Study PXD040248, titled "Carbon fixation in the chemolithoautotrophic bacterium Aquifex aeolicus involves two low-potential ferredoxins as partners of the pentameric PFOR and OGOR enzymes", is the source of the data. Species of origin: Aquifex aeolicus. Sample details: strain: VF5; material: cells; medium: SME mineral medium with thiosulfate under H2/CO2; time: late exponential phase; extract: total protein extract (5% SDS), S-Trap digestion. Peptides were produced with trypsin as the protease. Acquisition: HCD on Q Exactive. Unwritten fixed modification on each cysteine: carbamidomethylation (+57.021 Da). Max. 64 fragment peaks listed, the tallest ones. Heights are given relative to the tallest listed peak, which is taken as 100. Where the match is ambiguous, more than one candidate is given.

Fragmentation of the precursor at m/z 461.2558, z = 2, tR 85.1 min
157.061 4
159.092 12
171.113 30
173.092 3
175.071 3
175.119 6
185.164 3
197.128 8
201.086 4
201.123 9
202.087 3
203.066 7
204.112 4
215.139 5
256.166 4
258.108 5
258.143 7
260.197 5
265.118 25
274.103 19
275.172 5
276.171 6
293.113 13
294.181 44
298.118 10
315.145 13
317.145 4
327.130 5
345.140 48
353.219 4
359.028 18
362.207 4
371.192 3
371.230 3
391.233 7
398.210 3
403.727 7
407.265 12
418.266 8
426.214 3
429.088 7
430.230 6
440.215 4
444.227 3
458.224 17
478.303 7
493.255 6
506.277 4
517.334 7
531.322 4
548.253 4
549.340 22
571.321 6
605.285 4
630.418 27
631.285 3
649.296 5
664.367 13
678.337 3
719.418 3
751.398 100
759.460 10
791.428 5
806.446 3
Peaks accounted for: 294.18: y2 +FK | 407.27: y3 +I | 478.30: y4 +A | 549.34: y5 +A | 275.17: y5^2 | 664.37: y6 +D | 751.40: y7 +S | 171.11: b2 +GI | 258.14: b3 +S | 276.17: y2-H2O | 256.17: int. AAI | 258.11: int. DAA | 274.10: int. SDA | 345.14: int. SDAA | 371.19: int. DAAI
Putative IDs:
1) GISDAAIFK - very high
Mods: none
Calculated mass: 920.4967 Da
Mass error: +0.3 ppm
Explained intensity: 49%
Bond coverage: 6 of 8
Source protein: HTH tetR-type domain-containing protein (aq_2185, O67930)
Position in protein: 34-42
Order not shown by the fragments: G1-I2, F8-K9